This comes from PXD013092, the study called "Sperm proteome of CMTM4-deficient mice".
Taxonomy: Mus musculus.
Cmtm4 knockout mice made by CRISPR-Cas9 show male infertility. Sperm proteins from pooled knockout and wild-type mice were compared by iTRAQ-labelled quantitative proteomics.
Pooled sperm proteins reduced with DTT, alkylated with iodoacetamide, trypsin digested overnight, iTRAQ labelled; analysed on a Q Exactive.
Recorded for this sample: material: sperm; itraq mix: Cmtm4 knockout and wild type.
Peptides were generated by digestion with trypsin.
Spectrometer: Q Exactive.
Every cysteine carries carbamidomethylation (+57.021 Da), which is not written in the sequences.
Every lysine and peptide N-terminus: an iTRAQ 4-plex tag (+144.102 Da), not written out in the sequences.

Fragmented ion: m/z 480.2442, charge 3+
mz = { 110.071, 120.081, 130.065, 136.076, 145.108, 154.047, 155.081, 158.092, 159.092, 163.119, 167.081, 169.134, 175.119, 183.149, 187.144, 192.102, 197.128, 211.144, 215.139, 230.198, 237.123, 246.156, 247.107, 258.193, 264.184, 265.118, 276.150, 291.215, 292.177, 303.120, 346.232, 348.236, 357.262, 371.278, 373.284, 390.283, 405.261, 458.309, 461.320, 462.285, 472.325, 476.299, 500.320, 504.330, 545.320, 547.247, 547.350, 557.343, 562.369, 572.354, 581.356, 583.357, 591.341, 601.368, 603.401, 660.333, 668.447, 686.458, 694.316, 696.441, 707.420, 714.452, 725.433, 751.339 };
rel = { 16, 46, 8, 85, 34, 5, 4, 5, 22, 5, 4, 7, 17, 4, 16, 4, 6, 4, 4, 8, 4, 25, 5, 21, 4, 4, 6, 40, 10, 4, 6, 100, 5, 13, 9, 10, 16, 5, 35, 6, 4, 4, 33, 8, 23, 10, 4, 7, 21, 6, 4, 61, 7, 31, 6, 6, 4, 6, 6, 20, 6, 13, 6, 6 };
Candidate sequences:
- FLWPGFGEN(+0.98)AR - 85%
- something unlisted - 15%
Mods: deamidation on N9; Chemical formula: C66[13C]3H95N16[15N]O17; Theoretical neutral mass: 1437.7163 Da; Precursor mass error: -3.8 ppm; From protein: Phosphoenolpyruvate carboxykinase [GTP], mitochondrial (Pck2, Q8BH04)
What each peak is: 120.081 -> immonium F, 145.108 -> whole tag, 158.092 -> y1-NH3, 159.092 -> immonium W, 175.119 -> y1, 246.156 -> y2, 264.184 -> a1, 292.177 -> b1, 405.261 -> b2, 547.247 -> y5, 591.341 -> b3, 694.316 -> y6, 751.339 -> y7